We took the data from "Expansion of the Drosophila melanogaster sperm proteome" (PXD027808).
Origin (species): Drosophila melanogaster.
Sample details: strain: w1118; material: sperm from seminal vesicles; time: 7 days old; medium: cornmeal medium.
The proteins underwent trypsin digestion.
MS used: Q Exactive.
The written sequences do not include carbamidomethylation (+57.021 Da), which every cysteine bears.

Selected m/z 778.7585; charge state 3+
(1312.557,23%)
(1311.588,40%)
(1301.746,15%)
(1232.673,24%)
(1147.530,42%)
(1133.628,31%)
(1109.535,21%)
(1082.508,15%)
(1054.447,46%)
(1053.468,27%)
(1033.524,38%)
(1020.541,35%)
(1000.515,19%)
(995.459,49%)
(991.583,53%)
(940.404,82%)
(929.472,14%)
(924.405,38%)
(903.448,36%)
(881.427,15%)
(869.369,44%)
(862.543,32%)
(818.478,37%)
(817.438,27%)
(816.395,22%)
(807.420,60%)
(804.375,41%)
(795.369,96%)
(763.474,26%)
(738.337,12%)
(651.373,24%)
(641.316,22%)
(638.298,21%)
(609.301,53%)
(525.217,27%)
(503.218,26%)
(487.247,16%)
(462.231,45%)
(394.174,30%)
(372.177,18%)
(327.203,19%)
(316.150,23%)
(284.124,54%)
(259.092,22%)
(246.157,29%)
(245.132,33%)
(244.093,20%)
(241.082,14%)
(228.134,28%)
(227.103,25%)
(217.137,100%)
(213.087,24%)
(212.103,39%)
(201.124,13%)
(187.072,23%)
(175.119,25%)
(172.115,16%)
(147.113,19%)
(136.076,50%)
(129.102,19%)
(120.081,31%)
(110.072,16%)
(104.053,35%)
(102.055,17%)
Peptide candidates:
  KDIVSTYPEPNVEVYNILLK | 90%
Modifications: none
Precursor error: +0.8 ppm
Intensity explained: 19%
Cleavages seen: 6 of 19
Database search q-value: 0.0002
From protein: ABC transporter domain-containing protein (Dmel\CG1801, Q9VRG5)
Location: 217-236
Neutral mass: 2333.254 Da
Assignments: 102.055: imm. E | 129.102: y1-18 | 136.076: imm. Y | 147.113: y1 | 227.103: b2-17 | 651.373: y11(2+) | 763.474: y6 | 807.420: b7 | 862.543: y7 | 991.583: y8 | 1033.524: b9 | 1301.746: y11
Apparently also in the isolation window: AFVHWYVGEGMEEGEFSEAR, charge 3, m/z 777.34; its peaks: 175.119: y1 | 246.157: y2 | 462.231: y4 | 609.301: y5 | 641.316: b5 | 738.337: y6 | 903.448: b7 | 924.405: y8